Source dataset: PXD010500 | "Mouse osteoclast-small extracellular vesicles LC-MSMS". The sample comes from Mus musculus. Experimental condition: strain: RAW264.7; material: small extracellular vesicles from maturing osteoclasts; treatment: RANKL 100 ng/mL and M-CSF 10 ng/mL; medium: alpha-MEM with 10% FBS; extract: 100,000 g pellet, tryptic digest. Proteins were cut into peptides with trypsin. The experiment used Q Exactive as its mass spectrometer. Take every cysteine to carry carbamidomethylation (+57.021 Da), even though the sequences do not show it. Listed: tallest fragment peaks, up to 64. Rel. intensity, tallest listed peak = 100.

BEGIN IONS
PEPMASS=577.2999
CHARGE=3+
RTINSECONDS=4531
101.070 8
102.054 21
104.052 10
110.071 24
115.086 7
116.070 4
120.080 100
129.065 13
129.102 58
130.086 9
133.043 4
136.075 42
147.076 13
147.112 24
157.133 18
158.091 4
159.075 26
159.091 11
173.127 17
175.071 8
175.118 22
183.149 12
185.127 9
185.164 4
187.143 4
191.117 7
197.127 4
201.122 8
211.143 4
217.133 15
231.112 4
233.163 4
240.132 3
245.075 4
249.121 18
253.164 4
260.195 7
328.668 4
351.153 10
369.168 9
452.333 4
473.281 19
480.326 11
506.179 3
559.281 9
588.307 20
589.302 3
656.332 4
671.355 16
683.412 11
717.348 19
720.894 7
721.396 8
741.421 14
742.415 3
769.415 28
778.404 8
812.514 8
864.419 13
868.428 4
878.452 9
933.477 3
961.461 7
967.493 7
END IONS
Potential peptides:
  SSDIRPLPFEDLNAR | 0.99
Chemical formula: C75H120N22O25
Monoisotopic mass: 1728.8795 Da
Precursor mass error: -0.9 ppm
Bonds covered: 10 of 14
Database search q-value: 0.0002
Protein: Sprouty-related, EVH1 domain-containing protein 1 (Spred1, Q924S8)
Precursor neutral mass: 1728.878 Da
Interpreted peaks: 120.080: immonium F | 769.415: b7 | 175.118: y1 | 102.054: immonium E | 588.307: y5 | 473.281: y4 | 717.348: y6 | 741.421: a7 | 147.076: a2 | 864.419: y7 | 480.326: int(IRPL) | 559.281: b5 | 778.404: y13²⁺ | 721.396: y12²⁺ iso1 | 175.071: b2 | 720.894: y12²⁺ | 961.461: y8 | 158.091: y1-NH3 | 656.332: b6 | 328.668: b6²⁺